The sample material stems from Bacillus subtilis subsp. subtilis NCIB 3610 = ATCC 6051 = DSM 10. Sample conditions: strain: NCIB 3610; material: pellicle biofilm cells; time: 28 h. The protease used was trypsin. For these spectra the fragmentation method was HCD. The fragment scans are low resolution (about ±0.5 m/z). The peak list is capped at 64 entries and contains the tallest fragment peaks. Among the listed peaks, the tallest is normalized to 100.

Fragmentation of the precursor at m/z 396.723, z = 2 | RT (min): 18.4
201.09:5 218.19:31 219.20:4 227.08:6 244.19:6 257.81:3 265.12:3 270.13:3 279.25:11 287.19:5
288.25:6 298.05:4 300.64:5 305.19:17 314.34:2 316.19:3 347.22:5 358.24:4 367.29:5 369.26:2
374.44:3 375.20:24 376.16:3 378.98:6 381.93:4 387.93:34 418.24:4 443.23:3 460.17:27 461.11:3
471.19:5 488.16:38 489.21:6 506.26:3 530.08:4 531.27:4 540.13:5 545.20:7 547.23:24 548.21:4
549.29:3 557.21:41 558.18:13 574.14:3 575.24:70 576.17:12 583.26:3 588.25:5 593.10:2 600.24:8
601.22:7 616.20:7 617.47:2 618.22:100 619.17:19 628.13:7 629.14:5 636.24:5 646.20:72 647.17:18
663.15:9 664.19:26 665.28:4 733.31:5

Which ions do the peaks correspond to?
646.20 b6; 575.24 b5; 557.21 b5-18; 488.16 b4; 387.93 parent-18(2+); 218.19 y2; 375.20 b3; 547.23 a5; 647.17 b6 iso1; 305.19 y3; 558.18 b5-18 iso1; 576.17 b5 iso1; 489.21 b4 iso1; 227.08 b2-17; 244.19 b2; 347.22 a3; 287.19 y3-18; 636.24 y6; 471.19 b4-17; 531.27 y5-18; 418.24 y4; 376.16 b3 iso1

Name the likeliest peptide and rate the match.
1. RSMLSAK [0.99]